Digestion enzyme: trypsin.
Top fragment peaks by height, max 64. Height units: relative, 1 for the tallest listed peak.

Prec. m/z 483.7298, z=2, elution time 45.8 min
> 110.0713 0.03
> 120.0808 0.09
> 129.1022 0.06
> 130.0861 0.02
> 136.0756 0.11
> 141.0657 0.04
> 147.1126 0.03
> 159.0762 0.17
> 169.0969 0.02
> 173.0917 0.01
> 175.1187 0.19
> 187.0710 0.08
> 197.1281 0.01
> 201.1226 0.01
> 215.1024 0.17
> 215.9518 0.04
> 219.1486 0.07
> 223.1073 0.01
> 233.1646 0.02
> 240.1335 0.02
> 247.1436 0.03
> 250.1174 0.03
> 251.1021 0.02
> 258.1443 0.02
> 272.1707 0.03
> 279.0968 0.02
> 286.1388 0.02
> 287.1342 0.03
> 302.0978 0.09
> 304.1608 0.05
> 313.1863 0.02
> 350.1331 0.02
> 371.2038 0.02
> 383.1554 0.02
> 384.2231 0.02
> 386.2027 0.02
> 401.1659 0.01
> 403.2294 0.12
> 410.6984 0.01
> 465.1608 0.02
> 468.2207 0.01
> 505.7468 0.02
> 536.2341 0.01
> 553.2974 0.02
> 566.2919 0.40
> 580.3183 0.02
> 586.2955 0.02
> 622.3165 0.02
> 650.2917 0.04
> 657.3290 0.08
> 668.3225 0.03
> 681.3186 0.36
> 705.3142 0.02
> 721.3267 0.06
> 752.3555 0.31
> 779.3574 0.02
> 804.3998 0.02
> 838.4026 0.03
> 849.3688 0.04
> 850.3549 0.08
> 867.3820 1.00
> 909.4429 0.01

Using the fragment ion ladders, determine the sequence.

The precursor ion (m/z 483.7298, charge 2+) has a neutral mass of 965.445 Da.

y series, read from the C-terminus, starting from water plus a proton (19.018):
y1 175.1187: +156.1009 = R
y2 304.1608: +129.0421 = E
y3 403.2294: +99.0686 = V
y4 566.2919: +163.0625 = Y
y5 681.3186: +115.0267 = D
y6 752.3555: +71.0369 = A
y7 867.3820: +115.0265 = maybe D
From the last y ion to the intact peptide (MH+): 99.07 = V

b ladder from the N-terminus, baseline proton = 1.007:
b2 215.1024: +214.0951 = possibly D + V (order not shown)
b3 286.1388: +71.0364 = A
b4 401.1659: +115.0271 = D

What the steps support is V<115.0265>ADYVER; they leave the rest open.

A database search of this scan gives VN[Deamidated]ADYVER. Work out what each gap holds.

Gap 115.0265 -> N[Deamidated] (115.027)
Calculated mass 965.445 Da; observed 965.445 Da.

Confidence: 99%
Fragment ions: [(136.0756, "imm. Y"), (159.0762, "internal N[Deamidated]A-CO"), (175.1187, "y1"), (187.0710, "internal N[Deamidated]A"), (215.1024, "b2"), (251.1021, "internal DY-CO"), (258.1443, "a3"), (279.0968, "internal DY"), (286.1388, "b3"), (287.1342, "y2-NH3"), (302.0978, "internal N[Deamidated]AD"), (304.1608, "y2"), (350.1331, "internal ADY"), (383.1554, "b4-H2O"), (386.2027, "y3-NH3"), (401.1659, "b4"), (403.2294, "y3"), (465.1608, "internal N[Deamidated]ADY"), (566.2919, "y4"), (681.3186, "y5"), (752.3555, "y6"), (849.3688, "y7-H2O"), (850.3549, "y7-NH3"), (867.3820, "y7")]